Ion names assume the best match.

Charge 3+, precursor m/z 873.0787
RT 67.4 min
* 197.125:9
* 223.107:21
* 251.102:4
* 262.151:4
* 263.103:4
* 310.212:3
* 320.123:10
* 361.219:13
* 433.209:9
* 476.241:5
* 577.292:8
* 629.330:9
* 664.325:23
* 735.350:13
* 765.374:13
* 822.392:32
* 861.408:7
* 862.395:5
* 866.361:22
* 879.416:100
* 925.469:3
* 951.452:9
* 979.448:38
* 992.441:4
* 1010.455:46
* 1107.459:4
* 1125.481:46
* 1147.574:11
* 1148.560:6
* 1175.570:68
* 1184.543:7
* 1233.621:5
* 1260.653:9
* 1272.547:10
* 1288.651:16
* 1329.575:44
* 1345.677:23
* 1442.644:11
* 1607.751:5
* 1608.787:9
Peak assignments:
y2: 262.151
y3: 361.219
y4: 476.241
y5: 577.292
y6: 664.325
y7: 765.374
y8: 822.392
y9: 879.416
y10: 1010.455
y11: 1125.481
y12: 1272.547
y13: 1329.575
y14: 1442.644
b2: 251.102
b7: 866.361
b8: 979.448
b10: 1175.570
b11: 1288.651
b12: 1345.677
b14: 1607.751
y9-H2O: 861.408
y9-NH3: 862.395
y10-H2O: 992.441
y11-H2O: 1107.459
a2: 223.107
a8: 951.452
a10: 1147.574
a11: 1260.653
int(FD): 263.103
int(IPV): 310.212
int(GFD): 320.123
int(IGFD): 433.209
int(PVIGFD): 629.330
Possible peptides:
1. SYDENTRIPVIGFDMGGTSTDVSR, probability 0.99
Modified residues: none | Formula: C110H173N31O41S | Intensity explained: 93% | Taxon: Sordaria macrospora | Observed mass: 2616.214 Da | Peptide ends: one end was not made by the enzyme | Order not shown by the fragments: S1-Y2, D3-R7, P9-V10, S23-R24

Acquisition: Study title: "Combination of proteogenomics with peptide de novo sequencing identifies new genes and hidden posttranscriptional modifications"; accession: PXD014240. The biological source of the sample is Sordaria macrospora. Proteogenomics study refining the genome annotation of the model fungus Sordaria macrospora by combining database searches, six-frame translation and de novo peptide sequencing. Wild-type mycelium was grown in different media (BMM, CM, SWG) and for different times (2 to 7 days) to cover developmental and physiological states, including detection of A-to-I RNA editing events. The sample: strain: R19027 (wild type); genotype: wild type; genome: PRJNA391581; material: mycelium; time: 7 days; medium: BMM liquid medium; method: trypsin digestion, pH 8. The protein sample was treated with trypsin for digestion.